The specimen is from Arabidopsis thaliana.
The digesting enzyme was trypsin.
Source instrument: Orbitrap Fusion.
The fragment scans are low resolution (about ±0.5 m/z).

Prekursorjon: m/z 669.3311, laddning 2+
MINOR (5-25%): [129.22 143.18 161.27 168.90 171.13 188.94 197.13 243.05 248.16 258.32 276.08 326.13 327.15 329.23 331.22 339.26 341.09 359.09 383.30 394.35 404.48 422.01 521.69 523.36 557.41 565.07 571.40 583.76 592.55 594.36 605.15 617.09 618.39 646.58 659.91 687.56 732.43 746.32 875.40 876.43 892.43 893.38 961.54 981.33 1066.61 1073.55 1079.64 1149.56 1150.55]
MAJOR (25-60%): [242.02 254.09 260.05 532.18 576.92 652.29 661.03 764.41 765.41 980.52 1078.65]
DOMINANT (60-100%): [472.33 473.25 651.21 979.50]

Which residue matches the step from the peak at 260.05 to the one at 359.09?
A difference of 99.04 is observed; it matches valine (V), residue mass 99.07.

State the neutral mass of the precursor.
1336.648 Da, obtained as 2 × (m/z − 1.00728).

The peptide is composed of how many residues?
14 residues in total.

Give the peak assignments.
161.27 a2; 171.13 b2-H2O; 188.94 b2; 242.02 b3-H2O; 248.16 y2; 260.05 b3; 326.13 y7++; 331.22 a4; 341.09 b4-H2O; 359.09 b4; 557.41 b6-NH3; 594.36 y6; 651.21 y7; 652.29 y7 13C; 687.56 b7; 746.32 y8-H2O; 764.41 y8; 765.41 y8 13C; 875.40 y9-NH3; 892.43 y9; 961.54 y10-H2O; 979.50 y10; 980.52 y10 13C; 1073.55 b12-NH3; 1078.65 y11; 1079.64 y11 13C; 1149.56 y12

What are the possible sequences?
{"TSAVSQIGSSGDTK": "99%"}